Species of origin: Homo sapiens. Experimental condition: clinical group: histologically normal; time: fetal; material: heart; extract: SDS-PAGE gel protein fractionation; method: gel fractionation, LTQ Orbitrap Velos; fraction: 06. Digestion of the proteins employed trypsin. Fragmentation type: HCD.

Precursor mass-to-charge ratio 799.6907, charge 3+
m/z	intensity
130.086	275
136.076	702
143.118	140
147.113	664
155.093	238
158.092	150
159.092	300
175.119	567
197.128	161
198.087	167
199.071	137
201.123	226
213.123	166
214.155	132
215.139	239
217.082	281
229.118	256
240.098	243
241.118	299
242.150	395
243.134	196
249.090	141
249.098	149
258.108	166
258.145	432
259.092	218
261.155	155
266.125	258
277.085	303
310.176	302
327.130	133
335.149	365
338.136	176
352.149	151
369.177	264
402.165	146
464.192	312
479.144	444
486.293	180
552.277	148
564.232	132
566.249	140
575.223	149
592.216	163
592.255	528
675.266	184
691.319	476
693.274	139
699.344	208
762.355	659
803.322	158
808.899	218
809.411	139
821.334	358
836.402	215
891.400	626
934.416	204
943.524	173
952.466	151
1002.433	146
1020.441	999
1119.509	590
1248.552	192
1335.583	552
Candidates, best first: {"M(+15.99)ESDLTQLQSEVEEAVQEC(+57.02)R": "near certain"}
Chemical formula: C95H157N27O41S2 | Calculated monoisotopic mass: 2396.0472 Da | Error: +1.3 ppm | Matched intensity: 60%
Annotated peaks: y8+ at 1020.441, y6+ at 762.355, y7+ at 891.400, y9+ at 1119.509, y1+ at 175.119, y11+ at 1335.583, y4+ at 592.255, y5+ at 691.319, b4+ at 479.144, int. QL at 242.150, y2+ at 335.149, b7+ at 821.334, y3+ at 464.192, b2+ at 277.085, int. ES at 217.082, int. DL at 229.118, int. QE-H2O at 240.098, int. LT at 215.139, int. DL-CO at 201.123, int. EE at 259.092, b8+ at 934.416, y10+ at 1248.552, b6-H2O+ at 675.266, int. QE at 258.108, int. LT-H2O at 197.128, b7-H2O+ at 803.322, y1-NH3+ at 158.092, y4-NH3+ at 575.223, y8-H2O+ at 1002.433, a2+ at 249.090, b6+ at 693.274, int. ES-H2O at 199.071, int. QL-CO at 214.155